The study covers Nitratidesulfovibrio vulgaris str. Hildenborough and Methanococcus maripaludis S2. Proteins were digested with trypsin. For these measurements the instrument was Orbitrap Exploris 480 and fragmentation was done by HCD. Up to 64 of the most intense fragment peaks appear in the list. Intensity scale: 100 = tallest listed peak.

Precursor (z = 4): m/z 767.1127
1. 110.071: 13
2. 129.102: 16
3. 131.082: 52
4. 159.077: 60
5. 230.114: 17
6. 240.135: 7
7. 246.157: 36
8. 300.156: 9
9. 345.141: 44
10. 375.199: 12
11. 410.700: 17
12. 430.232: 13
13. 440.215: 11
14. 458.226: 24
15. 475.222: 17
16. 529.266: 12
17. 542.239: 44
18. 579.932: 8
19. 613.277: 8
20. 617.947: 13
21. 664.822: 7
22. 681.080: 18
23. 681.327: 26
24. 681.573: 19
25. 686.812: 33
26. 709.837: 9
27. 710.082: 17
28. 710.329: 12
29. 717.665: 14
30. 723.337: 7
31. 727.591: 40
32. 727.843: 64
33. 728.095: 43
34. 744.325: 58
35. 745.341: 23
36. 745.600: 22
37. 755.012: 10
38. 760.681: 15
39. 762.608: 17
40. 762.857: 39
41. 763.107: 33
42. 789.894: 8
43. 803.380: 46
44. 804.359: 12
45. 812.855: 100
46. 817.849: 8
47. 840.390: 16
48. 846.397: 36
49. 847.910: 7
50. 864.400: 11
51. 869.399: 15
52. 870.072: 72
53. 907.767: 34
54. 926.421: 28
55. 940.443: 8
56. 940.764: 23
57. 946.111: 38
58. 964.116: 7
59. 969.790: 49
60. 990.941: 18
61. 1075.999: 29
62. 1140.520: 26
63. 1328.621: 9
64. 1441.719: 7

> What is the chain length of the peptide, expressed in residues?
Number of residues: 27.

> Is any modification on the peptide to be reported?
No modification to report.

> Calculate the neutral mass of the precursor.
3064.422 Da, from (m/z − 1.00728) × 4.

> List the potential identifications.
SAADLAEKEGLENIHDFFEESSRDEAR (confidence 0.99)

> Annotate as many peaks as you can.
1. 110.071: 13 [imm H]
2. 129.102: 16 [none]
3. 131.082: 52 [a2]
4. 159.077: 60 [b2]
5. 230.114: 17 [b3]
6. 240.135: 7 [none]
7. 246.157: 36 [y2]
8. 300.156: 9 [internal-ADL]
9. 345.141: 44 [b4]
10. 375.199: 12 [y3]
11. 410.700: 17 [y7 2+]
12. 430.232: 13 [a5]
13. 440.215: 11 [b5-H2O]
14. 458.226: 24 [b5]
15. 475.222: 17 [y8 2+]
16. 529.266: 12 [b6]
17. 542.239: 44 [y13 3+]
18. 579.932: 8 [y14 3+]
19. 613.277: 8 [y10 2+]
20. 617.947: 13 [y15 3+]
21. 664.822: 7 [b13 2+]
22. 681.080: 18 [none]
23. 681.327: 26 [none]
24. 681.573: 19 [none]
25. 686.812: 33 [y11 2+]
26. 709.837: 9 [y24 4+]
27. 710.082: 17 [y24 4+ M+1]
28. 710.329: 12 [y24 4+ M+2]
29. 717.665: 14 [y18 3+]
30. 723.337: 7 [none]
31. 727.591: 40 [y25 4+]
32. 727.843: 64 [y25 4+ M+1]
33. 728.095: 43 [y25 4+ M+2]
34. 744.325: 58 [y12 2+]
35. 745.341: 23 [none]
36. 745.600: 22 [none]
37. 755.012: 10 [none]
38. 760.681: 15 [y19 3+]
39. 762.608: 17 [precursor-H2O 4+]
40. 762.857: 39 [precursor-NH3 4+]
41. 763.107: 33 [precursor-NH3 4+ M+1]
42. 789.894: 8 [b15 2+]
43. 803.380: 46 [y20 3+]
44. 804.359: 12 [none]
45. 812.855: 100 [y13 2+]
46. 817.849: 8 [none]
47. 840.390: 16 [none]
48. 846.397: 36 [y21 3+]
49. 847.910: 7 [none]
50. 864.400: 11 [none]
51. 869.399: 15 [y14 2+]
52. 870.072: 72 [y22 3+]
53. 907.767: 34 [y23 3+]
54. 926.421: 28 [y15 2+]
55. 940.443: 8 [none]
56. 940.764: 23 [b25 3+]
57. 946.111: 38 [y24 3+]
58. 964.116: 7 [none]
59. 969.790: 49 [y25 3+]
60. 990.941: 18 [y16 2+]
61. 1075.999: 29 [y18 2+]
62. 1140.520: 26 [y19 2+]
63. 1328.621: 9 [none]
64. 1441.719: 7 [b14]